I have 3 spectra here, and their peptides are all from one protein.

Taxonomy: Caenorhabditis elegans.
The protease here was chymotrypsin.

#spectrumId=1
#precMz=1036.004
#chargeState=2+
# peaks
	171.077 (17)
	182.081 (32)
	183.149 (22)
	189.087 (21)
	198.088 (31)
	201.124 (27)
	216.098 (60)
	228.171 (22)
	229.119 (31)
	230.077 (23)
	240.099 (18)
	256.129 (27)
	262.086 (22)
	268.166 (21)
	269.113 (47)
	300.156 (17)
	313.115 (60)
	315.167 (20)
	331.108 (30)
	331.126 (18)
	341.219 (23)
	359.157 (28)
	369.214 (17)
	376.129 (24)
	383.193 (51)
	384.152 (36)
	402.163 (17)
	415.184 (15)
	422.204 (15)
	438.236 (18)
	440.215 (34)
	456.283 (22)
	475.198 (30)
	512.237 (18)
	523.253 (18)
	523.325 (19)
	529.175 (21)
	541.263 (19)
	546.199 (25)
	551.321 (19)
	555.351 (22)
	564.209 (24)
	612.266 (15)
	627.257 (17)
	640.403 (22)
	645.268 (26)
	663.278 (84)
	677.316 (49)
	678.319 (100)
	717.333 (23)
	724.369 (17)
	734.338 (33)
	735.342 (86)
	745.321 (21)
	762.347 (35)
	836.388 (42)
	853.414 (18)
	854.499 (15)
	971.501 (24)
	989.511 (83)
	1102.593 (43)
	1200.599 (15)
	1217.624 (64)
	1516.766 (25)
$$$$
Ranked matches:
  STC[+57.0215]TNVVKVIDLADNTASY: 99%
Fragment ions: 182.081 = y1, 269.113 = y2, 189.087 = b2, 564.209 = b5, 663.278 = b6, 762.347 = b7, 989.511 = b9, 1102.593 = b10, 1217.624 = b11, 1516.766 = b14, 171.077 = b2-18, 331.108 = b3-18, 546.199 = b5-18, 645.268 = b6-18, 745.321 = b7-17, 971.501 = b9-18, 1200.599 = b11-17, 300.156 = int DLA, 313.115 = int DNT-18, 315.167 = int TNV, 331.126 = int DNT, 376.129 = int C[+57.0215]TN, 402.163 = int ADNT, 415.184 = int DLAD, 456.283 = int KVID, 475.198 = int C[+57.0215]TNV

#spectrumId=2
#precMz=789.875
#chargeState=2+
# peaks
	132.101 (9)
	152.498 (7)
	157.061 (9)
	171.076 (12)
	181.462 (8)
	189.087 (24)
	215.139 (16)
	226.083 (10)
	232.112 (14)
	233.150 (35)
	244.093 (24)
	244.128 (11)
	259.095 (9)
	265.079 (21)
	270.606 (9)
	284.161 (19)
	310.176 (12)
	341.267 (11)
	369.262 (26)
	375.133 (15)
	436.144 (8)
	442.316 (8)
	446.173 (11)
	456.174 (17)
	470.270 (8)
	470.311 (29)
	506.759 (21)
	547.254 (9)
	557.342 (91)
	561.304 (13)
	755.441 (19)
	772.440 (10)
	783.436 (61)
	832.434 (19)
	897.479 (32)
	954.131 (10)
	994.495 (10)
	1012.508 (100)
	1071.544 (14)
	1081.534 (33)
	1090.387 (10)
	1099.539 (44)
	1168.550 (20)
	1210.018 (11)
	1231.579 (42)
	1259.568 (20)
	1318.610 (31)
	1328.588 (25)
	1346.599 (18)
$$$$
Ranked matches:
  RLVTSPENDSC[+57.0215]STL: 99%
Fragment ions: 132.101 = y1, 233.150 = y2, 369.262 = b3, 470.311 = b4, 557.342 = b5, 783.436 = b7, 897.479 = b8, 1012.508 = b9, 506.759 = b9^2, 1099.539 = b10, 1259.568 = b11, 1346.599 = b12, 215.139 = y2-18, 994.495 = b9-18, 1081.534 = b10-18, 1328.588 = b12-18, 341.267 = a3, 442.316 = a4, 755.441 = a7, 1071.544 = a10, 1231.579 = a11, 1318.610 = a12, 171.076 = int TS-18, 189.087 = int TS, 226.083 = int EN-18, 244.093 = int EN, 456.174 = int PEND

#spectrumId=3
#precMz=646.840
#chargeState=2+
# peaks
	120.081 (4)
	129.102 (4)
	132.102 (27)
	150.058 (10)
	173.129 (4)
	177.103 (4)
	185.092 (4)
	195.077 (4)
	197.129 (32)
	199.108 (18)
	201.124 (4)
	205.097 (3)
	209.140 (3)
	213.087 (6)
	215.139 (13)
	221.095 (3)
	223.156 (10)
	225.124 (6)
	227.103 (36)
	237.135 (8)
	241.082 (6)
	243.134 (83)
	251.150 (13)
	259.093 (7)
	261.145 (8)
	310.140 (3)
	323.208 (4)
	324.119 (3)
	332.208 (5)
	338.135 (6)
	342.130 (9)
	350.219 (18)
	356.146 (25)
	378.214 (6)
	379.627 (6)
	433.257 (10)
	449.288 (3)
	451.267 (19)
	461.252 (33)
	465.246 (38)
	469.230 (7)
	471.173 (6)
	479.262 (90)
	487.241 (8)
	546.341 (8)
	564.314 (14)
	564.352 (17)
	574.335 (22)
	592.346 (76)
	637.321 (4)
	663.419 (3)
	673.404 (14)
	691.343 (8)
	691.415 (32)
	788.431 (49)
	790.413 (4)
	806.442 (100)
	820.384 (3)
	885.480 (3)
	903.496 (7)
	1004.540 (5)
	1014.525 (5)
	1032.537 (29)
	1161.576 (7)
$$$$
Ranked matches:
  EIVHIVDPEEL: 99%
Fragment ions: 132.102 = y1, 261.145 = y2, 487.241 = y4, 243.134 = b2, 479.262 = b4, 592.346 = b5, 691.415 = b6, 806.442 = b7, 903.496 = b8, 1032.537 = b9, 1161.576 = b10, 469.230 = y4-18, 225.124 = b2-18, 461.252 = b4-18, 574.335 = b5-18, 673.404 = b6-18, 788.431 = b7-18, 885.480 = b8-18, 1014.525 = b9-18, 215.139 = a2, 451.267 = a4, 564.352 = a5, 663.419 = a6, 1004.540 = a9, 185.092 = int DP-28, 199.108 = int PE-28, 209.140 = int VH-28, 213.087 = int DP, 223.156 = int HI-28, 227.103 = int PE, 237.135 = int VH, 241.082 = int EE-18, 251.150 = int HI, 259.093 = int EE, 324.119 = int DPE-18, 338.135 = int PEE-18, 342.130 = int DPE, 350.219 = int IVH, 356.146 = int PEE, 449.288 = int VHIV, 465.246 = int HIVD, 471.173 = int DPEE

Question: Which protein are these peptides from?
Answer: U3 small nucleolar RNA-associated protein 13 C-terminal domain-containing protein (CELE_Y53C12B.1, O18215).

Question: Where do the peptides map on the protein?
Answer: STCTNVVKVIDLADNTASY (34-52), RLVTSPENDSCSTL (389-402), EIVHIVDPEEL (738-748).

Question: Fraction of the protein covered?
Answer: 6% (44 of 793 residues).